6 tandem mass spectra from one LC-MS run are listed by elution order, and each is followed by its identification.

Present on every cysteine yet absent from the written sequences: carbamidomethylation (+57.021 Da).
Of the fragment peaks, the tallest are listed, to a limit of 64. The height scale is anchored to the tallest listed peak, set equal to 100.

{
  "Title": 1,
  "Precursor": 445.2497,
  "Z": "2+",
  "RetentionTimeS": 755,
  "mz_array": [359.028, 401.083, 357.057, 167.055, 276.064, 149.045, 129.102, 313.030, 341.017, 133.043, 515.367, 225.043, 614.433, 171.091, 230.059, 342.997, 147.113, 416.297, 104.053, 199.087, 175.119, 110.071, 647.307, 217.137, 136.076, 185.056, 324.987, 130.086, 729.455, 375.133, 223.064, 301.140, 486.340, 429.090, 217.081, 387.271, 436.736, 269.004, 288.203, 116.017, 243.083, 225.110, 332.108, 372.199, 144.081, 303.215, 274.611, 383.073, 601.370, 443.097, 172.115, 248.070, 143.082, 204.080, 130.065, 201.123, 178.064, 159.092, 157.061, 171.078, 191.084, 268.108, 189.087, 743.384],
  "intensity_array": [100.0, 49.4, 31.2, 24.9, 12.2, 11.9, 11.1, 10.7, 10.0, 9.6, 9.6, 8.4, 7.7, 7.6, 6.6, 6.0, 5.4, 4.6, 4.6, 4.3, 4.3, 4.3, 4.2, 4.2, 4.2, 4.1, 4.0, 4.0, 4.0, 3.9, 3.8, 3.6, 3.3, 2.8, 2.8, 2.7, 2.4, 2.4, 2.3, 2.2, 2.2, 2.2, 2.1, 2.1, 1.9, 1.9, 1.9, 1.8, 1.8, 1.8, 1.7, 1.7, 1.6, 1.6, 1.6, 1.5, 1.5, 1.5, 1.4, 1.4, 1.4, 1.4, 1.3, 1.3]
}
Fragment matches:
  276.06 b2+
  129.10 y1-H2O+
  133.04 a1+
  515.37 y4+
  614.43 y5+
  147.11 y1+
  416.30 y3+
  130.09 y1-NH3+
  729.46 y6+
  375.13 b3+
  436.74 precursor-NH3++
  372.20 b6++
  303.22 y2+
  248.07 a2+
  743.38 b6+
Ranking:
1. CDVVLRK (secure, 99%)
Precursor error: -0.3 ppm

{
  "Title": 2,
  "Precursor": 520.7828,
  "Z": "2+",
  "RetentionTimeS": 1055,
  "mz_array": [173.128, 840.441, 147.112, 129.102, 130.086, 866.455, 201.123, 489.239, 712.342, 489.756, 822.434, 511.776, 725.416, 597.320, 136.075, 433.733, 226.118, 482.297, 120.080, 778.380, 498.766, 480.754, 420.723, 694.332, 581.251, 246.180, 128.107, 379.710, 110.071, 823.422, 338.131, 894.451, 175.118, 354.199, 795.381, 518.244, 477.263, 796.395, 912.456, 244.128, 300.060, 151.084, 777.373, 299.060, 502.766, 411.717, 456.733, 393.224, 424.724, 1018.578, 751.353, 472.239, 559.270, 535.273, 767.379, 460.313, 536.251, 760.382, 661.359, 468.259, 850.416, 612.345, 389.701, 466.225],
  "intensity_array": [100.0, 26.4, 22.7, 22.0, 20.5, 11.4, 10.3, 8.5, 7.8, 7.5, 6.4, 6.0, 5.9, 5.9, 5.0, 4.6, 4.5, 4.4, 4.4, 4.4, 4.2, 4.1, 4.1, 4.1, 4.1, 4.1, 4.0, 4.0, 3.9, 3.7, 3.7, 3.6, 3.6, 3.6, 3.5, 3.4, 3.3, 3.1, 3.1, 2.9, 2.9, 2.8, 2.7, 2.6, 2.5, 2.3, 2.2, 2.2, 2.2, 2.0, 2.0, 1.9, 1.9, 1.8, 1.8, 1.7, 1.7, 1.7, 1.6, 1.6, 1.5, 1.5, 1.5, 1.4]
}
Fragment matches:
  173.13 a2+
  840.44 y7+
  147.11 y1+
  129.10 y1-H2O+
  130.09 y1-NH3+
  866.46 a8+
  201.12 b2+
  822.43 y7-H2O+
  511.78 precursor-H2O++
  725.42 y6+
  597.32 y5+
  420.72 y7++
  694.33 b6+
  581.25 b5+
  246.18 y2+
  823.42 y7-NH3+
  894.45 b8+
  795.38 b7+
  477.26 y8++
  244.13 internal DK
  777.37 b7-H2O+
  411.72 y7-H2O++
  460.31 y4+
  468.26 y8-H2O++
Ranking:
1. SIDKDLTVK with a sodium ion in place of a proton (+21.982 Da); the site is not settled (probable, 90%)

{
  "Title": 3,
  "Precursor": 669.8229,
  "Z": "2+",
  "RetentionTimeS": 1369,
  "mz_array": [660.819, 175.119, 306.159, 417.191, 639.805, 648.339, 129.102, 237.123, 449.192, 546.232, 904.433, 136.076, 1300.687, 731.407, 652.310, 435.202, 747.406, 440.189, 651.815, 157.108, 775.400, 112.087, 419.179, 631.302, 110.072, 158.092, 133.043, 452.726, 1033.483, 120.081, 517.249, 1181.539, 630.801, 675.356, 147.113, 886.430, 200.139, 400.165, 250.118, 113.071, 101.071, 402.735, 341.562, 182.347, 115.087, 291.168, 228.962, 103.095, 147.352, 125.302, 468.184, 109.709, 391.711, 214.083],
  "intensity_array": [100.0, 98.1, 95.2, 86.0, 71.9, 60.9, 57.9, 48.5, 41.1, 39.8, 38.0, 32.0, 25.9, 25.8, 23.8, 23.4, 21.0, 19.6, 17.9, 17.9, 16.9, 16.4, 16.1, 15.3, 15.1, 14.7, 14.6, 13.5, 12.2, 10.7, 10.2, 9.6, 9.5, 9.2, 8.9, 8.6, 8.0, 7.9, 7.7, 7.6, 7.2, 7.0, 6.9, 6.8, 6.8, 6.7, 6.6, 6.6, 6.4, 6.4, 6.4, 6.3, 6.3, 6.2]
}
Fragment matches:
  660.82 precursor-H2O++
  175.12 y1+
  306.16 y2+
  417.19 y3-H2O+
  546.23 y4-H2O+
  435.20 y3+
  747.41 a7+
  157.11 y1-H2O+
  775.40 b7+
  112.09 immonium R-NH3
  158.09 y1-NH3+
  452.73 b8++
  1033.48 b9+
  517.25 b9++
  886.43 b8-H2O+
  200.14 b2+
Ranking:
1. AKIEPVVEEMR plus a calcium ion in place of two protons (+37.947 Da), site not determined (probable, 85%)
2. KAIEPVVEEMR with a calcium ion in place of two protons (+37.947 Da) (unlocalised) (outside chance, 5%)

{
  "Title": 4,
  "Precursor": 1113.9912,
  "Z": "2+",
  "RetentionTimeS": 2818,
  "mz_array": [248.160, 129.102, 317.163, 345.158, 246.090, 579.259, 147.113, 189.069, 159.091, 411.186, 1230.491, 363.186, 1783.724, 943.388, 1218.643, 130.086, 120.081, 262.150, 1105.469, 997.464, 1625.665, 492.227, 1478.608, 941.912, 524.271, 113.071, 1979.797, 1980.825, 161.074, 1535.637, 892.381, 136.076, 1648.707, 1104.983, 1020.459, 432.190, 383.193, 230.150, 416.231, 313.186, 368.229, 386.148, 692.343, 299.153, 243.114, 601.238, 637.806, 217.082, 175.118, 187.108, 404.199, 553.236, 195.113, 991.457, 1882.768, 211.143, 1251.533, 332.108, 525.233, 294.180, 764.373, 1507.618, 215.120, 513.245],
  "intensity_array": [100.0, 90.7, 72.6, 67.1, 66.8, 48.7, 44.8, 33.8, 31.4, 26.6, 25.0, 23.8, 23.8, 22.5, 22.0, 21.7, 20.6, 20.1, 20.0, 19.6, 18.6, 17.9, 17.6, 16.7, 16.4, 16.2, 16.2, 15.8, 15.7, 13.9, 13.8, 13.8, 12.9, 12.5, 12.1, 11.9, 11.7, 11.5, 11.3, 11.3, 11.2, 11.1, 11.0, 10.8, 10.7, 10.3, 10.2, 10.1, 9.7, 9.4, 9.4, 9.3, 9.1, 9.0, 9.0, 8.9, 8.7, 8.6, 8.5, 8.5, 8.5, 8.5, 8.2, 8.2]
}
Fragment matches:
  248.16 y2+
  129.10 y1-H2O+
  317.16 a4+
  345.16 b4+
  246.09 b3+
  579.26 y5+
  147.11 y1+
  189.07 b2+
  1230.49 b13+
  363.19 y3+
  1783.72 y17+
  943.39 b10+
  130.09 y1-NH3+
  120.08 immonium F
  1105.47 precursor-NH3++
  997.46 y9+
  1625.67 y15+
  492.23 y4+
  1478.61 y14+
  941.91 y18++
  1979.80 b20+
  161.07 a2+
  1535.64 b16+
  892.38 y17++
  1648.71 b17+
  1104.98 precursor-H2O++
  230.15 y2-H2O+
  692.34 y6+
  217.08 internal SE
  187.11 internal VS
  991.46 y19++
  332.11 internal SED
  513.25 b6-H2O+
Ranking:
1. GMGVVSAFGDTADFSAISEDTK + a sodium ion in place of a proton (+21.982 Da) (site open) (probable, 90%)

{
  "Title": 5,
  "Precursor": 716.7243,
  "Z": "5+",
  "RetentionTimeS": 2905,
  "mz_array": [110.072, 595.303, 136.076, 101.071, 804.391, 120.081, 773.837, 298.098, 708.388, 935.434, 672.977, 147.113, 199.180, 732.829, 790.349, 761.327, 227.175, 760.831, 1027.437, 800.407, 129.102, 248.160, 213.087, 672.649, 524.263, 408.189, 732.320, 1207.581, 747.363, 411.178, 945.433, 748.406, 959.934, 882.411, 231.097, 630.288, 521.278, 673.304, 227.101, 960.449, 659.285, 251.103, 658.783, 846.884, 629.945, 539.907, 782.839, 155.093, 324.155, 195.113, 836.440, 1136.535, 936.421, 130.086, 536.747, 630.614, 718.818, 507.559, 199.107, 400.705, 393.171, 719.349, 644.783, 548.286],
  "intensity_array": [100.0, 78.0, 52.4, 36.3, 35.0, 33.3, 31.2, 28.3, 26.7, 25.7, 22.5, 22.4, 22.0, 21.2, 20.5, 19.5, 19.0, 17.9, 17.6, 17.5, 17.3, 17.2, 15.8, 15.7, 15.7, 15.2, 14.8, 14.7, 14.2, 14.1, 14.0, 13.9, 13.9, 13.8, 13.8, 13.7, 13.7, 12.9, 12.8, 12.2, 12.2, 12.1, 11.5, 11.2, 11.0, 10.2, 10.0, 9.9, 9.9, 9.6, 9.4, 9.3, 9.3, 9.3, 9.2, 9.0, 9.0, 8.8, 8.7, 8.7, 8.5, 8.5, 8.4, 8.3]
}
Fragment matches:
  110.07 immonium H
  595.30 b5+
  101.07 immonium Q
  804.39 y7+
  120.08 immonium F
  773.84 b13-H2O++
  298.10 b2+
  708.39 b6+
  935.43 y8+
  147.11 y1+
  199.18 internal IL-CO
  732.83 y13++
  790.35 y14++
  227.18 internal IL
  129.10 y1-H2O+
  248.16 y2+
  213.09 internal TE-H2O
  672.65 y18+++
  524.26 b4+
  408.19 y3+
  732.32 b12++
  747.36 y6+
  411.18 b3+
  959.93 y17++
  882.41 b23+++
  231.10 internal TE
  521.28 y4+
  227.10 internal PE
  659.29 b11++ M+1
  658.78 b11++
  846.88 y15++
  782.84 b13++
  324.16 internal PPE
  195.11 internal PP
  836.44 b7+
  130.09 y1-NH3+
  536.75 y9++
  199.11 internal TP
  393.17 b3-H2O+
  644.78 y11-H2O++
Ranking:
1. HCILAIQPDTEFTPPELDASSFHMGPELCTK + a potassium ion in place of a proton (+37.956 Da) (site open) (probable, 90%)

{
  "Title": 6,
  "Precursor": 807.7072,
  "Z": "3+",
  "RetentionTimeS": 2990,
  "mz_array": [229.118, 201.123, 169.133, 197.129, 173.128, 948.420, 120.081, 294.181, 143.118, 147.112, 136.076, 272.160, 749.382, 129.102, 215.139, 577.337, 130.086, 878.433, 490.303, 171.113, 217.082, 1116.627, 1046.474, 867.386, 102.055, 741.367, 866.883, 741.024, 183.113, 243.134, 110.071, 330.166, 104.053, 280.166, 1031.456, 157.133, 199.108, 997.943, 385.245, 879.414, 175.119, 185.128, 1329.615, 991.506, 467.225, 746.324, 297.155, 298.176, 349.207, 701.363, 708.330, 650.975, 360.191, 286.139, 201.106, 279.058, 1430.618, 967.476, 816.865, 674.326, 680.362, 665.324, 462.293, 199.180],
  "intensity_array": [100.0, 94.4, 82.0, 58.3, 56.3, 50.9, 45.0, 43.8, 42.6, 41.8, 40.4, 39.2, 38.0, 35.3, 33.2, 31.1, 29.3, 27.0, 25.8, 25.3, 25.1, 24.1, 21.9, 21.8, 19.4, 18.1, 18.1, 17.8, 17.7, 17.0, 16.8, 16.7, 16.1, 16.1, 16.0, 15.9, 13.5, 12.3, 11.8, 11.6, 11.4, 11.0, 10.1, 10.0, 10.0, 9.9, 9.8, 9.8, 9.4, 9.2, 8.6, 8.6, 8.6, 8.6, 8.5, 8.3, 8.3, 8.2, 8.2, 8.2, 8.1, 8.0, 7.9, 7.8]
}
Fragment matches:
  229.12 b2+
  201.12 a2+
  197.13 y3++
  948.42 y17++
  120.08 immonium F
  294.18 y2+
  147.11 y1+
  136.08 immonium Y
  749.38 y7+
  129.10 y1-H2O+
  215.14 internal LE-CO
  577.34 y5+
  130.09 y1-NH3+
  878.43 y8+
  490.30 y4+
  171.11 internal TP-CO
  217.08 internal DT
  1046.47 y19++
  867.39 y16++ M+1
  102.06 immonium E
  866.88 y16++
  243.13 internal LE
  330.17 b3+
  104.05 immonium M
  280.17 y5-H2O++
  199.11 internal TP
  997.94 y18++
  991.51 y9+
  298.18 internal TPV
  708.33 y13++
  360.19 internal PVY
  1430.62 b13+
Ranking:
1. IDTPVYTTDMAAELEGDSPVFK plus a sodium ion in place of a proton (+21.982 Da), site not determined (probable, 90%)

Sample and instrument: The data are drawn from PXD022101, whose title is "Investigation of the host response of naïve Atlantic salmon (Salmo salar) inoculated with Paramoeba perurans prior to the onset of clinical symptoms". Species sampled: Salmo salar. Serum diluted in Tris/SDS buffer, reduced with DTT, FASP clean-up, iodoacetamide alkylation, trypsin digestion, C18 StageTip desalting; 60 min C18 nanoLC gradient, Q Exactive data-dependent top-12 HCD, label-free. The sample: material: blood serum. The enzyme used for digestion was trypsin. Tandem mass spectra were obtained on Q Exactive by means of HCD fragmentation.